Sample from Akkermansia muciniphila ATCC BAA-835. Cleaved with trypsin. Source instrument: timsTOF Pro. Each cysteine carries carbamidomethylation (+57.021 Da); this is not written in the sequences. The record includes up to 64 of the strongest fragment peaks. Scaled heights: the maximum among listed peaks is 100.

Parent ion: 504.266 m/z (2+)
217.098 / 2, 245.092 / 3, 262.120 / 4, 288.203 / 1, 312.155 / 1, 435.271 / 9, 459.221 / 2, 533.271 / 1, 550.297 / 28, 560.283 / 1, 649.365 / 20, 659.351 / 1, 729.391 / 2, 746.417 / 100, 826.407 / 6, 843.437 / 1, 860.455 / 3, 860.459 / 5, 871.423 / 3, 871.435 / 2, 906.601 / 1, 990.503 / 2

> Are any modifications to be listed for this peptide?
No modification to report.

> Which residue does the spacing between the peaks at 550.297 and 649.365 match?
Observed 99.068, residue mass 99.068, matched to valine (V).

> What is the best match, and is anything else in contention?
#1 FNPVDFIR (prob. 0.99)

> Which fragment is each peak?
y2+ +IR at 288.20, y3+ +F at 435.27, y4+ +D at 550.30, y5+ +V at 649.37, y6+ +P at 746.42, y7+ +N at 860.46, b2+ +FN at 262.12, y4-NH3+ at 533.27, y6-NH3+ at 729.39, y7-NH3+ at 843.44, b2-NH3+ at 245.09, internal PVD at 312.16, internal PVDF at 459.22

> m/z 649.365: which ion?
m/z 649.365 is identified as y5+, representing the last 5 residues (VDFIR), charge 1+.

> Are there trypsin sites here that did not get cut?
None were missed.

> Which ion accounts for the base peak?
That's y6+ at m/z 746.417, in other words the last 6 residues (PVDFIR), charge 1+.